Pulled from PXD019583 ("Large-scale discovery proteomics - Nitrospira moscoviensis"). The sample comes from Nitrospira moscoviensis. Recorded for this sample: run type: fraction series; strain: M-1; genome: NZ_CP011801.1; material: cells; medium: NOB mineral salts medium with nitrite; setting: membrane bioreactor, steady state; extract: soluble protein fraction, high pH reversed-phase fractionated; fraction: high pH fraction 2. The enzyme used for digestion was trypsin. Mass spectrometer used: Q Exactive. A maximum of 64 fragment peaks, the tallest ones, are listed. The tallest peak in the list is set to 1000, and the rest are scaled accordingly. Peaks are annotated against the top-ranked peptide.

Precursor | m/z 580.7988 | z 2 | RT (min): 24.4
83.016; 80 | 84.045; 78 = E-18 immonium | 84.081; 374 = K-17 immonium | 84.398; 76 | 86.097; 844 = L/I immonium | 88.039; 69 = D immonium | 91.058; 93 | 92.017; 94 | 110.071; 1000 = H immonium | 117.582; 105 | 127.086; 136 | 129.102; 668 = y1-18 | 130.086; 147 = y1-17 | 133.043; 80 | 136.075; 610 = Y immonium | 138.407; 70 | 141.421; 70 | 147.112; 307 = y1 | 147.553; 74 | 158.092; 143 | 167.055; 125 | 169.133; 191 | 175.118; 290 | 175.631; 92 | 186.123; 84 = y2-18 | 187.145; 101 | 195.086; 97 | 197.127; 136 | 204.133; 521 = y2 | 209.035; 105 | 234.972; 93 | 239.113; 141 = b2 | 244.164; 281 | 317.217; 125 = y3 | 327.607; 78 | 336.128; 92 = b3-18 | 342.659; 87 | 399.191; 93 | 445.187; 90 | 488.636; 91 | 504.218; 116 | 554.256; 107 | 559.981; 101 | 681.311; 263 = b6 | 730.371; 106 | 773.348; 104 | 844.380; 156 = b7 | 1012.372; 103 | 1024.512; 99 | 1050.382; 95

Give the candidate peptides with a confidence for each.
HTDEVVYIGK [confident, 99%]

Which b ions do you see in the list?
b2, b6 and b7.

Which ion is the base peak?
The signal at m/z 110.071 corresponds to H immonium, namely the immonium ion of histidine.

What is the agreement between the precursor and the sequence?
Calculated m/z: 580.8009; error: -3.7 ppm.

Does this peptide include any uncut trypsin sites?
There are none.